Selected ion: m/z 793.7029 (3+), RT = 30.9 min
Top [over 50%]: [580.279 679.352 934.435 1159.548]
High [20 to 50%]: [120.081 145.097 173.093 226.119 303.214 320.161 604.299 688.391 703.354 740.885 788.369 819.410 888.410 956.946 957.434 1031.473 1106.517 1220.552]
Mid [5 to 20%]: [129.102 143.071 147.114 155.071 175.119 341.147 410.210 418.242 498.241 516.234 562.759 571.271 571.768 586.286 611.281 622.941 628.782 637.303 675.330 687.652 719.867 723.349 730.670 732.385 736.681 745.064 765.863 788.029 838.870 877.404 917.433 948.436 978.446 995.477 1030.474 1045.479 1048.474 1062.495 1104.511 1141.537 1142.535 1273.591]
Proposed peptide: TAFFHVC[Propionamide]TQNPQDSQWDRK 90%
Formula: C104H151N31O32S
Bonds covered: 17 of 18
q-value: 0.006
Order not shown by the fragments: T1-A2
Identified fragments: 147.114 y1, 303.214 y2, 418.242 y3, 732.385 y5, 819.410 y6, 410.210 y6^2, 934.435 y7, 1062.495 y8, 1159.548 y9, 580.279 y9^2, 1273.591 y10, 637.303 y10^2, 838.870 y13^2, 956.946 y15^2, 1030.474 y16^2, 173.093 b2, 320.161 b3, 604.299 b5, 703.354 b6, 877.404 b7, 978.446 b8, 1106.517 b9, 1220.552 b10, 723.349 b12^2, 888.410 b15^2, 129.102 y1-H2O, 1045.479 y8-NH3, 1141.537 y9-H2O, 1142.535 y9-NH3, 571.271 y9-H2O^2, 571.768 y9-NH3^2, 628.782 y10-NH3^2, 948.436 y15-NH3^2, 586.286 b5-H2O, 145.097 a2, 788.029 prec-NH3^3, 226.119 int PQ, 341.147 int PQD, 120.081 imm. F, 788.369 prec-NH3^3 iso1

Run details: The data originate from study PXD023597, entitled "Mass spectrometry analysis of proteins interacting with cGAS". Species: Homo sapiens. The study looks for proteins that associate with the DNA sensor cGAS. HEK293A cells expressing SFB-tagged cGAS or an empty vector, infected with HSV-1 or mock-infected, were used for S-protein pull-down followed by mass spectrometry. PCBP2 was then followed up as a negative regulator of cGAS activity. Recorded for this sample: strain: HEK293A; material: cell lysate immunoprecipitate; extract: S-protein agarose pull-down, SDS-PAGE gel slices, trypsin digest. Digestion protease: trypsin. Run on LTQ Orbitrap Elite, fragmented with HCD.